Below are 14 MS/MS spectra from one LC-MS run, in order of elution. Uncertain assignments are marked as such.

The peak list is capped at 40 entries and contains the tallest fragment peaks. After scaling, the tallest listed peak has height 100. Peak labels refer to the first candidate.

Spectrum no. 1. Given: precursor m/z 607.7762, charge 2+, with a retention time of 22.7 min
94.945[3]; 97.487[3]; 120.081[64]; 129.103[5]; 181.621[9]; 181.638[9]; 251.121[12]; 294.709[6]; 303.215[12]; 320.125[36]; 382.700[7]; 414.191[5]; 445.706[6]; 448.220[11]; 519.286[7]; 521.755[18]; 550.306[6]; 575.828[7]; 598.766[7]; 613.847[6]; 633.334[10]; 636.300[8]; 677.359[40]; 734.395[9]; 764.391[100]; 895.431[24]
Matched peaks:
764.391 → y7
120.081 → imm(F)
677.359 → y6
320.125 → b3
895.431 → y8
521.755 → y9^2
303.215 → y2
448.220 → y8^2
519.286 → y4
382.700 → y7^2
129.103 → y1-H2O
Peptide: GDFMSGTTDRK
Reliability: near certain
Not ruled out: none found
Share of listed intensity explained: 76% | Backbone bonds with an ion: 6 of 10 | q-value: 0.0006 | Neutral mass: 1213.538 Da | Residues whose order the peaks leave open: G1-D2, G6-T7, T8-D9, R10-K11

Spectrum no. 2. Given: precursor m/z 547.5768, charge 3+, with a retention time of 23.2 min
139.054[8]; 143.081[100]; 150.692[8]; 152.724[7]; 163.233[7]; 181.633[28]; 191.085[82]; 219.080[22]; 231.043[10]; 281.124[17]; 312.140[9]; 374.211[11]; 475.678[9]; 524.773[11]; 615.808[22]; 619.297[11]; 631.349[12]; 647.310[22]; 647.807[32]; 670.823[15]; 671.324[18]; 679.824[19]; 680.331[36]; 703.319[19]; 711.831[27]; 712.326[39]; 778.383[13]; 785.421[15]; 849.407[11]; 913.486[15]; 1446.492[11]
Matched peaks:
191.085 → a2
712.326 → y13^2 iso1
647.807 → y12^2 iso1
711.831 → y13^2
219.080 → b2
647.310 → y12^2
703.319 → y13-NH3^2
679.824 → y13-CH4SO^2
785.421 → y7-CH4SO
913.486 → y8-CH4SO
778.383 → y6
631.349 → y5
374.211 → y3
524.773 → y9^2
Peptide: SMEGGMAQAM(+15.99)KEQAR
Reliability: very likely
Not ruled out: none found
Share of listed intensity explained: 51% | Backbone bonds with an ion: 6 of 14 | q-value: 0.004 | Neutral mass: 1639.709 Da | Residues whose order the peaks leave open: S1-M2, G4-M6, A7-A9, K11-E12, Q13-R15

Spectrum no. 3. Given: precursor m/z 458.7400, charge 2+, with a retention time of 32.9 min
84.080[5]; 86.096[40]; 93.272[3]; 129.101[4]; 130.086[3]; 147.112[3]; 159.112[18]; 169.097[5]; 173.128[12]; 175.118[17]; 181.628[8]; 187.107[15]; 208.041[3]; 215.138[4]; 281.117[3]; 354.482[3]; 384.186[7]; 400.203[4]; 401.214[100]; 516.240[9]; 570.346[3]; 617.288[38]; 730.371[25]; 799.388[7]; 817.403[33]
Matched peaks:
401.214 → y3
86.096 → imm(L/I)
617.288 → y5
817.403 → y7
730.371 → y6
159.112 → a2
175.118 → y1
187.107 → b2
516.240 → y4
384.186 → y3-NH3
799.388 → y7-H2O
169.097 → b2-H2O
400.203 → y7-H2O^2
215.138 → internal LT
Peptide: VSLTDPER
Reliability: near certain
Not ruled out: none found
Share of listed intensity explained: 87% | Backbone bonds with an ion: 6 of 7 | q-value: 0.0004 | Neutral mass: 915.465 Da | Residues whose order the peaks leave open: P6-E7

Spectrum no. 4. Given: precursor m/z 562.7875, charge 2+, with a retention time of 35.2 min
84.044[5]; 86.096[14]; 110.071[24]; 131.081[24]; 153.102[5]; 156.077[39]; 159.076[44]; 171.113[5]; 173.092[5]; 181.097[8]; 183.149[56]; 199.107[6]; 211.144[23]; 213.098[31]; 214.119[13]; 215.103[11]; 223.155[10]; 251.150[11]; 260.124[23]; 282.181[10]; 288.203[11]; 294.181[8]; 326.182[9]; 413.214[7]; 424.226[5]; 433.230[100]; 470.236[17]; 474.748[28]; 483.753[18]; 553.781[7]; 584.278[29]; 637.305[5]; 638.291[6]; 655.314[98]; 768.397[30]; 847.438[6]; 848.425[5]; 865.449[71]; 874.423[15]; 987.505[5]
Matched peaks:
110.071 → imm(H)
874.423 → y8
86.096 → imm(L/I)
288.203 → y2
251.150 → b2
223.155 → a2
553.781 → precursor-H2O^2
987.505 → y9
84.044 → imm(E-H2O)
Peptide: HLLEGGDDLR
Reliability: very likely
Not ruled out: none found
Share of listed intensity explained: 12% | Backbone bonds with an ion: 3 of 9 | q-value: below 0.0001 | Neutral mass: 1123.560 Da | Residues whose order the peaks leave open: L3-D8, L9-R10

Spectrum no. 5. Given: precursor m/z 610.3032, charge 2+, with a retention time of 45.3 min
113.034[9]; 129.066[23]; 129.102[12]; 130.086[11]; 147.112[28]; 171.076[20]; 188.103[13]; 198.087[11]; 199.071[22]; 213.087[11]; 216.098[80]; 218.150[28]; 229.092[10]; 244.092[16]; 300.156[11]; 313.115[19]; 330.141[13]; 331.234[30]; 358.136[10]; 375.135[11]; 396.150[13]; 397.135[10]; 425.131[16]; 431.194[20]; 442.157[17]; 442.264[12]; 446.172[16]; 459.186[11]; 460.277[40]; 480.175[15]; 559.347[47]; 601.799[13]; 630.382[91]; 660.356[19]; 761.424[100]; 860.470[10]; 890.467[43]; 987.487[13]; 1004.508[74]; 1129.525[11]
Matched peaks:
761.424 → y7
630.382 → y6
216.098 → b2
1004.508 → y9
559.347 → y5
890.467 → y8
460.277 → y4
331.234 → y3
218.150 → y2
147.112 → y1
199.071 → b2-NH3
431.194 → internal EMAV
313.115 → b3-NH3
442.157 → b4-NH3
446.172 → internal NEMA
244.092 → internal NE
188.103 → a2
987.487 → y9-NH3
330.141 → b3
129.102 → y1-H2O
442.264 → y4-H2O
198.087 → b2-H2O
459.186 → b4
375.135 → internal NEM
130.086 → y1-NH3
300.156 → internal AVE
229.092 → internal NN
358.136 → internal NNE
Peptide: TNNEMAVELAK
Reliability: near certain
Not ruled out: none found
Share of listed intensity explained: 83% | Backbone bonds with an ion: 9 of 10 | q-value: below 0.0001 | Neutral mass: 1218.592 Da | Residues whose order the peaks leave open: T1-N2

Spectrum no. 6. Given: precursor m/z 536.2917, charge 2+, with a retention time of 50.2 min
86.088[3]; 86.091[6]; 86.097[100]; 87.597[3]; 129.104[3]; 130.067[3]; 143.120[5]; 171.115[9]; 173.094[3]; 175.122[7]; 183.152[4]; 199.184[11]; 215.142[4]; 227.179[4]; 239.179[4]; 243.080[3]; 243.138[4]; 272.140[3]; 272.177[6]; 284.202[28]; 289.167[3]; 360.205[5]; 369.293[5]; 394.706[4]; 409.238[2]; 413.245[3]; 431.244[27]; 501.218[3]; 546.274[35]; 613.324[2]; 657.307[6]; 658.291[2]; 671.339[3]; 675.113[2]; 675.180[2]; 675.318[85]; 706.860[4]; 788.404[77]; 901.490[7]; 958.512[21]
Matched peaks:
86.097 → imm(L/I)
675.318 → y6
788.404 → y7
546.274 → y5
284.202 → b3
431.244 → y4
958.512 → y9
199.184 → internal II-CO
171.115 → b2
175.122 → y1
901.490 → y8
657.307 → y6-H2O
143.120 → a2
360.205 → y3
243.138 → internal IE
227.179 → internal II
394.706 → y7^2
215.142 → internal IE-CO
413.245 → internal GIIE
272.140 → y2-NH3
289.167 → y2
658.291 → y6-NH3
Peptide: LGIIEDAANR
Reliability: near certain
Not ruled out: none found
Share of listed intensity explained: 88% | Backbone bonds with an ion: 9 of 9 | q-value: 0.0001 | Neutral mass: 1070.569 Da | Residues whose order the peaks leave open: none

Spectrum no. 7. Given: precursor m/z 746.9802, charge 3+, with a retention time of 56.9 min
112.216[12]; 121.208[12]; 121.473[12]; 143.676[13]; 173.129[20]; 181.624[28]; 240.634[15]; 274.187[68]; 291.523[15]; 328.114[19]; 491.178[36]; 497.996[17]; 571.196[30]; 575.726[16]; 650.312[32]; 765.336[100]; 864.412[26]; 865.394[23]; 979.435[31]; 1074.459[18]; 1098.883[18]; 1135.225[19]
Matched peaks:
765.336 → y7
274.187 → y2
491.178 → internal PDYD
650.312 → y6
979.435 → y9
864.412 → y8
173.129 → a2
328.114 → internal DPD
Peptide: SLNPDYDPDDQDVDSSSDVR
Reliability: very likely
Not ruled out: none found
Share of listed intensity explained: 57% | Backbone bonds with an ion: 5 of 19 | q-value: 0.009 | Neutral mass: 2237.919 Da | Residues whose order the peaks leave open: S1-Q11, S15-D18, V19-R20

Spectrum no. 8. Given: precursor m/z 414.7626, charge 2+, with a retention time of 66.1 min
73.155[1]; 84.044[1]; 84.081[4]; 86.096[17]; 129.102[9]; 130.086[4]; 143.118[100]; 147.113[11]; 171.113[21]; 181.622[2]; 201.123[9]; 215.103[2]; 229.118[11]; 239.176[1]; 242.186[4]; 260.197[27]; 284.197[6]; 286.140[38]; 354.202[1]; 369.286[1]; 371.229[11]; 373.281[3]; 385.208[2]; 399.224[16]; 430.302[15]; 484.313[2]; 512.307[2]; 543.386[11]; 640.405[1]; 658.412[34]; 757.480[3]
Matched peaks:
143.118 → internal GI-CO
286.140 → b3
260.197 → y2
171.113 → internal GI
86.096 → imm(L/I)
399.224 → b4
430.302 → y4
147.113 → y1
371.229 → a4
543.386 → y5
229.118 → b2
129.102 → y1-H2O
201.123 → a2
284.197 → internal IGL
130.086 → y1-NH3
242.186 → y2-H2O
84.081 → imm(K-NH3)
373.281 → y3
Peptide: IDGIGLIK
Reliability: toss-up
Not ruled out: LGDLVLAK (long shot)
Different peptides fit this precursor.
Neutral mass: 827.511 Da

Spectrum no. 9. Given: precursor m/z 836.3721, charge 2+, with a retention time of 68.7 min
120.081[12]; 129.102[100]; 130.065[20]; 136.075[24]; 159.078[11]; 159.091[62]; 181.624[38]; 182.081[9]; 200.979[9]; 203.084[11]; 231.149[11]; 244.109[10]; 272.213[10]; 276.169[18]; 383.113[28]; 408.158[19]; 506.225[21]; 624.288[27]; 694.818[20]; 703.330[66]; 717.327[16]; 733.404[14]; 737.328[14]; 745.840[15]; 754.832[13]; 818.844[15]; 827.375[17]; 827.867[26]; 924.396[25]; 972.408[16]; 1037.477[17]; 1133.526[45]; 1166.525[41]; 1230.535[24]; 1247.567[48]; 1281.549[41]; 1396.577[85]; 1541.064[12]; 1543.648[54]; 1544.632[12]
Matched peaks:
1396.577 → y11
159.091 → imm(W)
1543.648 → y12
1247.567 → b10
1133.526 → b9
1281.549 → y10
1166.525 → y9
624.288 → b10^2
827.867 → precursor-NH3^2
924.396 → y7
136.075 → imm(Y)
1230.535 → b10-NH3
506.225 → b4
276.169 → b2
827.375 → precursor-H2O^2
1037.477 → y8
717.327 → b11^2
745.840 → b12^2
737.328 → b12-NH3^2
120.081 → imm(F)
244.109 → internal WG
182.081 → y1
Peptide: KFDDEIRNDNWGY
Reliability: near certain
Not ruled out: none found
Share of listed intensity explained: 61% | Backbone bonds with an ion: 10 of 12 | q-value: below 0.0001 | Neutral mass: 1670.730 Da | Residues whose order the peaks leave open: R7-D9

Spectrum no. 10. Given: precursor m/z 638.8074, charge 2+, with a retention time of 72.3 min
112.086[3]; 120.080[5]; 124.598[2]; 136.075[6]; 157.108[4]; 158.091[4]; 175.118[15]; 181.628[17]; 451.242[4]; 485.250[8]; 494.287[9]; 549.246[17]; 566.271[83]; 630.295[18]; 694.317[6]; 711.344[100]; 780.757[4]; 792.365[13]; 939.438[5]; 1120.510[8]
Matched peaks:
711.344 → y5
566.271 → b4
630.295 → precursor-NH3^2
549.246 → b4-NH3
175.118 → y1
792.365 → b6
1120.510 → y8
485.250 → y3
694.317 → y5-NH3
136.075 → imm(Y)
939.438 → b7
120.080 → imm(F)
158.091 → y1-NH3
451.242 → b3
157.108 → y1-H2O
112.086 → imm(R-NH3)
Peptide: RFFDPEFYR
Reliability: near certain
Not ruled out: none found
Share of listed intensity explained: 90% | Backbone bonds with an ion: 6 of 8 | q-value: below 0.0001 | Neutral mass: 1275.600 Da | Residues whose order the peaks leave open: P5-E6

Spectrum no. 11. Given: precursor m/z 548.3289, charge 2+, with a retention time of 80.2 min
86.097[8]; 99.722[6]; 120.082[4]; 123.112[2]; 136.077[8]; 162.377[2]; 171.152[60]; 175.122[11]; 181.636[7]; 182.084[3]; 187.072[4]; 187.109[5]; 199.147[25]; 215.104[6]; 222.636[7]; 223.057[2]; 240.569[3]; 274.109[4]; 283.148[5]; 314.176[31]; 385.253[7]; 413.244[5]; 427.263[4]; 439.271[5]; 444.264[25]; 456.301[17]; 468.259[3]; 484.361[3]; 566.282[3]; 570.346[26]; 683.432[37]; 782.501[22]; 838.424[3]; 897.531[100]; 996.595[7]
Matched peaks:
897.531 → y8
171.152 → a2
683.432 → y6
314.176 → b3
570.346 → y5
199.147 → b2
782.501 → y7
456.301 → y4
175.122 → y1
86.097 → imm(L/I)
385.253 → a4
996.595 → y9
215.104 → internal VD
413.244 → b4
439.271 → y4-NH3
187.109 → internal VD-CO
427.263 → internal VDVL
Peptide: VVDVLNPLAR
Reliability: near certain
Not ruled out: none found
Share of listed intensity explained: 80% | Backbone bonds with an ion: 7 of 9 | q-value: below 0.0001 | Neutral mass: 1094.643 Da | Residues whose order the peaks leave open: P7-A9

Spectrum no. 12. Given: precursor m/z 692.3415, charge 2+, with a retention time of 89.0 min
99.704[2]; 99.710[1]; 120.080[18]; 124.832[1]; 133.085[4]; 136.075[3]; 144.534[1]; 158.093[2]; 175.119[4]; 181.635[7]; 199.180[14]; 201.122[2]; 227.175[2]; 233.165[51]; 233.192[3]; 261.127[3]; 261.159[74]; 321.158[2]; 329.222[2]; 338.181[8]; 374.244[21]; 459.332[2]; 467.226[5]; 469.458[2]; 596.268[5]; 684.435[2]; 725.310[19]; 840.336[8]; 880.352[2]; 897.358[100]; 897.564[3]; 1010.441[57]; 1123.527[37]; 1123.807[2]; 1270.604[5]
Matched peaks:
897.358 → y7
261.159 → b2
1010.441 → y8
233.165 → a2
1123.527 → y9
374.244 → b3
725.310 → y5
120.080 → imm(F)
199.180 → internal LI-CO
840.336 → y6
338.181 → y2
596.268 → y4
467.226 → y3
1270.604 → y10
175.119 → y1
136.075 → imm(Y)
321.158 → y2-NH3
158.093 → y1-NH3
227.175 → internal LI
Peptide: LFLIGDEEEYR
Reliability: near certain
Not ruled out: none found
Share of listed intensity explained: 92% | Backbone bonds with an ion: 10 of 10 | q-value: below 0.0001 | Neutral mass: 1382.668 Da | Residues whose order the peaks leave open: none

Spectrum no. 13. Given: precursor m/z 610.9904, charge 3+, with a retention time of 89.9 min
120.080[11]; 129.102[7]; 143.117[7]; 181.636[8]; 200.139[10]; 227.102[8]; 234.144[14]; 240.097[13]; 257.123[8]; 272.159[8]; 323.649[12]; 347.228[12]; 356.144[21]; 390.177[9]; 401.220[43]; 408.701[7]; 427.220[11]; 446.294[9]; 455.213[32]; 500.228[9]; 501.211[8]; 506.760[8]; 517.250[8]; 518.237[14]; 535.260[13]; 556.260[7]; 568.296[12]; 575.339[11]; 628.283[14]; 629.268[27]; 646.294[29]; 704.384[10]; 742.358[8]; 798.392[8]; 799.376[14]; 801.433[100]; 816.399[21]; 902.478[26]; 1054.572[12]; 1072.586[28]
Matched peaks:
801.433 → y7
401.220 → y7^2
455.213 → internal PEEV
646.294 → b5
1072.586 → y10
629.268 → b5-NH3
902.478 → y8
816.399 → b7
356.144 → internal PEE
518.237 → b4
799.376 → b7-NH3
234.144 → y2
628.283 → b5-H2O
240.097 → b2-NH3
568.296 → internal PEEVI
347.228 → y3
1054.572 → y10-H2O
120.080 → imm(F)
575.339 → y5
704.384 → y6
446.294 → y4
390.177 → internal QFN
500.228 → b4-H2O
798.392 → b7-H2O
227.102 → internal PE
501.211 → b4-NH3
257.123 → b2
272.159 → internal GLT
129.102 → y1-H2O
Peptide: QQFNQIGLTPEEVISK
Reliability: near certain
Not ruled out: none found
Share of listed intensity explained: 85% | Backbone bonds with an ion: 12 of 15 | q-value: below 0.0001 | Neutral mass: 1829.949 Da | Residues whose order the peaks leave open: F3-N4, S15-K16

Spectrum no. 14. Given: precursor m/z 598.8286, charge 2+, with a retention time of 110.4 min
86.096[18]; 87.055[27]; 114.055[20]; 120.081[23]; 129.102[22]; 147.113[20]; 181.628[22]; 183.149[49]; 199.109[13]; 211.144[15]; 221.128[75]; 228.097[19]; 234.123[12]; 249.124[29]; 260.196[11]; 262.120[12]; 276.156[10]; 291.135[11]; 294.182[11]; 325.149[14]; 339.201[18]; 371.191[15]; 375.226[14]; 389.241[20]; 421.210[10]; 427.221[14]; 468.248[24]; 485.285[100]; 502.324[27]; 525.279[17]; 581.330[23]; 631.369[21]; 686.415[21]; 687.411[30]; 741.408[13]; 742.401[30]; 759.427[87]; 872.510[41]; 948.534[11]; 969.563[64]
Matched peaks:
485.285 → y8^2
759.427 → y6
969.563 → y8
183.149 → internal PI-CO
872.510 → y7
742.401 → y6-NH3
87.055 → imm(N)
502.324 → y4
468.248 → internal PIQE
581.330 → internal PIQEI
129.102 → y1-H2O
631.369 → y5
114.055 → b1
389.241 → y3
147.113 → y1
228.097 → b2
86.096 → imm(L/I)
339.201 → internal PIQ
211.144 → internal PI
371.191 → internal IQE
325.149 → b3
741.408 → y6-H2O
276.156 → y2
421.210 → b4-NH3
Peptide: (+42.01)-ANPIQEILEK
Reliability: toss-up
Not ruled out: (+42.01)-ANPIQEIIEK (toss-up)
The I/L forms fit the peaks equally well.
Neutral mass: 1195.643 Da

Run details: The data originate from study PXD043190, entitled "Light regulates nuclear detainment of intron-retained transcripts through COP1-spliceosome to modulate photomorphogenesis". The sample material stems from Arabidopsis thaliana. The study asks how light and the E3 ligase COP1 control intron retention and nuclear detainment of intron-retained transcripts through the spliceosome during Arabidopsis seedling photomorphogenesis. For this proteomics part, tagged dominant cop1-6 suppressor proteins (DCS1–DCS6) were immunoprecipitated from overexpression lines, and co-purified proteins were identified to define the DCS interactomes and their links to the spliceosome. Sample details: genotype: DCS1 overexpression (YFP tag); treatment: immunoprecipitation bait DCS1 (YFP tag). The protease used was trypsin. Instrument: Orbitrap Fusion, HCD.